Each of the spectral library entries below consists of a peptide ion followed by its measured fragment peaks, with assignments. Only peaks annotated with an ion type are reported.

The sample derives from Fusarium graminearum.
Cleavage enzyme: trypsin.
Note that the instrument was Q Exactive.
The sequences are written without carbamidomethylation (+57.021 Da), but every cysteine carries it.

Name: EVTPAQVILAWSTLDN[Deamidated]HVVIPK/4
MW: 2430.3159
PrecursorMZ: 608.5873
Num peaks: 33
199.181 99 int(IL-CO)
201.124 323 a2
226.156 149 y2-H2O
227.176 73 int(IL)
229.119 109 b2
230.128 92 int(AW-CO)
244.166 999 y2
258.125 157 int(AW)
297.156 531 int(PAQ)
312.156 202 b3-H2O
357.251 192 y3
396.225 281 int(PAQV)
398.203 108 int(TPAQ)
451.230 87 int(N[Deamidated]HVV)
456.320 86 y4
461.753 72 y8^2
480.249 82 b5-H2O
509.309 175 int(PAQVI)
518.296 89 y9^2
555.385 68 y5
568.822 103 y10^2
612.338 112 y11^2
626.315 155 b6
692.449 171 y6
707.371 246 b7-H2O
725.383 251 b7
807.476 196 y7
820.463 79 b8-H2O
838.469 82 b8
922.501 187 y8
1035.585 128 y9
1136.635 105 y10
1223.673 151 y11
Probability correct: 0.98

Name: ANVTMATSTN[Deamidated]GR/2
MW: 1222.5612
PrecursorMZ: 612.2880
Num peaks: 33
104.054 52 immonium M
158.092 92 a2
169.062 200 b2-NH3
173.129 110 int(VT-CO)
175.119 107 y1
186.088 999 b2
186.124 50 int(NV-CO)
201.124 120 int(VT)
203.085 32 int(MA)
205.101 36 int(TM-CO)
214.118 36 int(NV)
232.141 795 y2
233.097 32 int(TM)
257.160 31 a3
268.128 24 b3-NH3
285.157 191 b3
304.132 24 int(TMA)
329.157 61 y3-H2O
330.138 35 y3-NH3
347.169 131 y3
368.193 130 b4-H2O
369.179 65 b4-NH3
386.205 75 b4
448.215 74 y4
499.235 36 b5-H2O
517.250 36 b5
535.250 185 y5
636.295 339 y6
689.325 64 b7
707.333 568 y7
820.361 32 y8-H2O
838.374 489 y8
939.423 607 y9
Probability correct: 0.99